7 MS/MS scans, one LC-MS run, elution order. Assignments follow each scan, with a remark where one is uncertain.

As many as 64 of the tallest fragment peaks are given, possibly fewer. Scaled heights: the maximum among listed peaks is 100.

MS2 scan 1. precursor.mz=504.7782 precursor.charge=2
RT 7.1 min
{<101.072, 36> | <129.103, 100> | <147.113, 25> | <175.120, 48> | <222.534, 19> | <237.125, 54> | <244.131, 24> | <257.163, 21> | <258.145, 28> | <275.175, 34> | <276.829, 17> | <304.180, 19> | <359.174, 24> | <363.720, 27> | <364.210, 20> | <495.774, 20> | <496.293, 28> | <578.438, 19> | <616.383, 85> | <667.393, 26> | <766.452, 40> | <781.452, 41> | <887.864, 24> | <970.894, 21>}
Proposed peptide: no reliable match

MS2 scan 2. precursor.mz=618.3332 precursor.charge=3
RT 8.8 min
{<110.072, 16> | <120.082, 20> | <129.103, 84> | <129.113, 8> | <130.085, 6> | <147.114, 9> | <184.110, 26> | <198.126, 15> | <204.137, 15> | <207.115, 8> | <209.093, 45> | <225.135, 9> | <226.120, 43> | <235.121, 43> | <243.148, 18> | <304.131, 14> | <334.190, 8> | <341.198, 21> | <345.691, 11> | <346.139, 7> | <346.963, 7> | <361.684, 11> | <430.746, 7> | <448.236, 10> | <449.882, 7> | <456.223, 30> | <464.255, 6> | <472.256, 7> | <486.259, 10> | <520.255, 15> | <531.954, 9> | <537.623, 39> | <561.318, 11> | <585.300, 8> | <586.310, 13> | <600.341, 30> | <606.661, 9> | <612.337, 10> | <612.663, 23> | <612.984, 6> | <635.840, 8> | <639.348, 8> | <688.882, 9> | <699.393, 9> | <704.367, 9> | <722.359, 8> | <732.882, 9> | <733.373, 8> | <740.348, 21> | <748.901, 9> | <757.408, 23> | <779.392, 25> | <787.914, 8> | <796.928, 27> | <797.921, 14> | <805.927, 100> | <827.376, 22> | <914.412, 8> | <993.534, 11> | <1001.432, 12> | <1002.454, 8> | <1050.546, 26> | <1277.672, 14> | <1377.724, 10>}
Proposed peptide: unidentified

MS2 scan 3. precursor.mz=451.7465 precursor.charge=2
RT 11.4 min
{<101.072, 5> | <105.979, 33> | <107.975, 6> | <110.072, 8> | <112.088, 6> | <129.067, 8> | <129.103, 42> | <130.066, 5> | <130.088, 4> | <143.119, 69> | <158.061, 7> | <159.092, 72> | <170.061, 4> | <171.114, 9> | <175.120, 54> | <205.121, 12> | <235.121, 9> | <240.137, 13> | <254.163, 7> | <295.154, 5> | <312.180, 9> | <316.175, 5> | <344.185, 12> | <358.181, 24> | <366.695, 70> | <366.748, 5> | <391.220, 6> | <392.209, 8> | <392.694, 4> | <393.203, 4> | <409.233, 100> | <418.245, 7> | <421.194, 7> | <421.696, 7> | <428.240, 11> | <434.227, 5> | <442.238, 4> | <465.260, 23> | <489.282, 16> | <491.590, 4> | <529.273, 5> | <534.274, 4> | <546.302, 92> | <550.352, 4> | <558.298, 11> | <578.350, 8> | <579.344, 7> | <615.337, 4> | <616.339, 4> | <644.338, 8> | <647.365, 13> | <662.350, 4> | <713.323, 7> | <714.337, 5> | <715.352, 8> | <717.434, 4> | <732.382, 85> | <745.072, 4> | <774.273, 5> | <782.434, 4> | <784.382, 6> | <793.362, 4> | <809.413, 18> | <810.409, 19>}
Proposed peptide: GIWGAKDR
Estimated probability: 0.75
Could also be: other - 0.25
Identified fragments: 101.072: int GA-CO, 112.088: Imm-R-NH3, 129.067: int GA, 143.119: a2, 159.092: Imm-W, 171.114: b2, 175.120: y1, 358.181: y6-NH3++, 366.695: y6++, 418.245: y3, 489.282: y4, 529.273: y5-NH3, 546.302: y5, 715.352: y6-NH3, 732.382: y6

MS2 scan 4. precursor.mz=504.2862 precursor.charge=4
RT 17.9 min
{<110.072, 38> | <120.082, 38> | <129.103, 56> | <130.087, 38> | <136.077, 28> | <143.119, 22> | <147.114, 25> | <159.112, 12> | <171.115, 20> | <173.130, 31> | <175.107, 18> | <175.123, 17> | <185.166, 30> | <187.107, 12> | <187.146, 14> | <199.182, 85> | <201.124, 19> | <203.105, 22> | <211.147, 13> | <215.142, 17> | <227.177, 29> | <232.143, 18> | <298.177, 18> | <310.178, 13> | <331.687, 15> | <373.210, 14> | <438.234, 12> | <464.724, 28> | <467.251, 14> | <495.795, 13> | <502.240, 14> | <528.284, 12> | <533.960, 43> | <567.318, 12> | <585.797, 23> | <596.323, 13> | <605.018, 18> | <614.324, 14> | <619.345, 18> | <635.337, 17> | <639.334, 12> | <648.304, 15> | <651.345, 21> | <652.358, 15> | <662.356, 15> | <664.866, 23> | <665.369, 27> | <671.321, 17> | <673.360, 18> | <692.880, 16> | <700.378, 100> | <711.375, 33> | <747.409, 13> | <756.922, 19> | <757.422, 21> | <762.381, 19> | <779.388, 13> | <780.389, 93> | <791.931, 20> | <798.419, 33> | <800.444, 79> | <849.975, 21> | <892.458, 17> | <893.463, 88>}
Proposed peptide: TTIVSIAHRPSLAAFHHR
Estimated probability: 0.90
PTMs: none
Mass error: +6.8 ppm
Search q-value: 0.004
Source protein: ABC transporter ATP-binding protein (C3Y92_14590, A0A4P6HNY4)
Protein positions: 537-554
Identified fragments: 110.072: Imm-H, 120.082: Imm-F, 175.107: a2, 175.123: y1, 203.105: b2, 298.177: b3-H2O, 467.251: y12+++, 533.960: y14+++, 596.323: y10++, 664.866: y11++, 665.369: y11++ M+1, 700.378: y12++, 756.922: y13++, 757.422: y13++ M+1, 791.931: y14-NH3++, 800.444: y14++, 849.975: y15++

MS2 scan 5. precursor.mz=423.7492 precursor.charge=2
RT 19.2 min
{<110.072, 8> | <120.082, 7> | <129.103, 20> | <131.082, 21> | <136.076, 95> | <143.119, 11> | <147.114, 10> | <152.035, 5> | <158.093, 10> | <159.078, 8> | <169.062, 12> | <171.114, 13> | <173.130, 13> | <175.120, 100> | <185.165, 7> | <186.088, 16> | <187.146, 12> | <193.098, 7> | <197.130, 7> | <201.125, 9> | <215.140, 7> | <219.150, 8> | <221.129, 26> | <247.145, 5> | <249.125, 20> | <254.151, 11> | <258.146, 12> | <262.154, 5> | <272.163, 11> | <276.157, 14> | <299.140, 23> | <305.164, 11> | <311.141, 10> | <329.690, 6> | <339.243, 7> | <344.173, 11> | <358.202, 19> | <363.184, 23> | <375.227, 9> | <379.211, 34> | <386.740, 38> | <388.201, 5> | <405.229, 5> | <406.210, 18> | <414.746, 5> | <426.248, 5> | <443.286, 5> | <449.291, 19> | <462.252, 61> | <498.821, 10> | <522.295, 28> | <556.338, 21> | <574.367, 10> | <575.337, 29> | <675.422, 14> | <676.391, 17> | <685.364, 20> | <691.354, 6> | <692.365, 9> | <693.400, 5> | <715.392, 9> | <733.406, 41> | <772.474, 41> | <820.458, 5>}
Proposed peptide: LGTLVMGR
Estimated probability: 0.95
PTMs: none
Mass error: +5.4 ppm
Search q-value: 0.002
Source protein: Sensory/regulatory protein RpfC (C3Y92_01435, A0A4V0YQE0)
Protein positions: 205-212
Identified fragments: 143.119: a2, 158.093: y1-NH3, 171.114: b2, 175.120: y1, 254.151: b3-H2O, 272.163: b3, 329.690: y6-H2O++, 358.202: y7-H2O++, 363.184: y3, 414.746: precursor-H2O++, 462.252: y4, 575.337: y5, 676.391: y6, 715.392: y7-H2O, 733.406: y7

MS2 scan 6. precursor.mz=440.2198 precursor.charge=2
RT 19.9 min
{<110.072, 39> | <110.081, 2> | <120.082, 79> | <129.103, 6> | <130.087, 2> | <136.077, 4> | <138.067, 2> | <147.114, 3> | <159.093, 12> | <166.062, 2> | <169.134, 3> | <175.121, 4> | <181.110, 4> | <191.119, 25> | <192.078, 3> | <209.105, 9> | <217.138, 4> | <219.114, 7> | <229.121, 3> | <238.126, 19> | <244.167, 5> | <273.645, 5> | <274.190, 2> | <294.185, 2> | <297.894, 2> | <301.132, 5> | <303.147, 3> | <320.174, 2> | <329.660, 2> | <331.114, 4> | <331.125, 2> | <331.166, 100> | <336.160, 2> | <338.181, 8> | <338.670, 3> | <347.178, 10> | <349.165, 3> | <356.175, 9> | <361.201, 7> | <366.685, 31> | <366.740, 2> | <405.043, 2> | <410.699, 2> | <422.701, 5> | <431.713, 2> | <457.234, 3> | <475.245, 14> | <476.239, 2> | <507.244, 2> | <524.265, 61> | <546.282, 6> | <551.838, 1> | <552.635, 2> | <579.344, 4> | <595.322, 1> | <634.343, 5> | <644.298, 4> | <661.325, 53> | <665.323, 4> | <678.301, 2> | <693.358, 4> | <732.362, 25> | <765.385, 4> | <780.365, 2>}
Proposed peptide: unidentified

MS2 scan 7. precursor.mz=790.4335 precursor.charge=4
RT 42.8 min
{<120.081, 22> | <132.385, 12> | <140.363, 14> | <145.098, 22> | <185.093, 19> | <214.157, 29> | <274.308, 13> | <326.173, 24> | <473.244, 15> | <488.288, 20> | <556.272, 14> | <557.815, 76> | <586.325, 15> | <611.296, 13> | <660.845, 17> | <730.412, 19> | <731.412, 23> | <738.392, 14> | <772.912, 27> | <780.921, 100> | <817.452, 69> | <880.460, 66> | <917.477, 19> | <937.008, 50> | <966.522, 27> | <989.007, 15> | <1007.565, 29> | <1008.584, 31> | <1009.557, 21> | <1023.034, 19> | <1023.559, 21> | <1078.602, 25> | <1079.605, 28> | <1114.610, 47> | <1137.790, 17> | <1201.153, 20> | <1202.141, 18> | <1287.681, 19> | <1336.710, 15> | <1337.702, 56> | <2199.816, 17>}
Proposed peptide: TAPIDFIPQHLLREGDAGLPSLSELDVVR
Estimated probability: 0.60
Could also be: other - 0.40
Identified fragments: 120.081: Imm-F, 145.098: a2, 326.173: int PID, 473.244: int PIDF, 488.288: y4, 557.815: y10++, 586.325: int PIDFI, 730.412: y6, 817.452: y7, 966.522: b18++, 1023.034: b19++, 1079.605: y20-H2O++, 1114.610: y10, 1201.153: y22++

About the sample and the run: Experimental condition: material: cells; genotype: wild type; treatment: electron donor: ethanol; dose: 20 mM; medium: sulfate basal medium with cobalt and vitamin B12; time: mid-exponential phase. Digestion was done with trypsin. Tandem mass spectra were obtained on Orbitrap Exploris 480 by means of HCD fragmentation.